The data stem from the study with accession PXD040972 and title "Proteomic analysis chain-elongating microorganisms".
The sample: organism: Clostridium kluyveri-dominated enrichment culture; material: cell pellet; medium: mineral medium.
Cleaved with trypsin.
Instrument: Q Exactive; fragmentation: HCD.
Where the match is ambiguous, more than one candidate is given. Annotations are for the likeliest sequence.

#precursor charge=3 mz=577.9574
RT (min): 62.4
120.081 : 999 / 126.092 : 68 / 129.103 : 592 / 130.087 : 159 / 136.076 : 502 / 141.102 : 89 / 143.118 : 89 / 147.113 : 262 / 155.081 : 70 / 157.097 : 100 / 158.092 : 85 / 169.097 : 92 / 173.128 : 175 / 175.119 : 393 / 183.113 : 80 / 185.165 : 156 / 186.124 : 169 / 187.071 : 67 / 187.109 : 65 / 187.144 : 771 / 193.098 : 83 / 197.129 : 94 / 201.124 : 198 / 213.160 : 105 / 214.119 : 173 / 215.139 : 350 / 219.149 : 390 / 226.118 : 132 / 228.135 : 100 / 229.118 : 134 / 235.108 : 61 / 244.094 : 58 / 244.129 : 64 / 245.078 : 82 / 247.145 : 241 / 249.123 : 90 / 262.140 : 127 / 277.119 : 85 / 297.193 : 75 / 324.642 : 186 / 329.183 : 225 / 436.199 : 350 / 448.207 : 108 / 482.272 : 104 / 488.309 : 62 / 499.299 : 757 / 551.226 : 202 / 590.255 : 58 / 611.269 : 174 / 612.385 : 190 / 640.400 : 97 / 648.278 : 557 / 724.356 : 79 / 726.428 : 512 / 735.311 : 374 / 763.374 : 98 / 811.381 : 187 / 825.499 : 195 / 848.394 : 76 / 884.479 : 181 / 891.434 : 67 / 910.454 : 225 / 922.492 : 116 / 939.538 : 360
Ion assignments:
158.092  y1-NH3
175.119  y1
226.118  b2-H2O
244.129  b2
324.642  y5++
436.199  y3
551.226  y4
640.400  b6
648.278  y5
735.311  y6
848.394  y7
884.479  b8
Peptide candidates:
  DKIVLADEISPDTC[Carbamidomethyl]R (confident, 98%)
Mods: carbamidomethylation on C14
Calculated monoisotopic mass: 1730.8509 Da
Matched intensity: 20%
Order taken from the database: D1-K2, I3-A6, D7-E8, T13-C14
Likely co-fragmented peptide: VFVSIYGEDK, charge 2, m/z 578.80; its peaks: y1 147.113, b2 247.145, y2 262.140, y4 448.207, y5 611.269, y6 724.356, y7 811.381, y8 910.454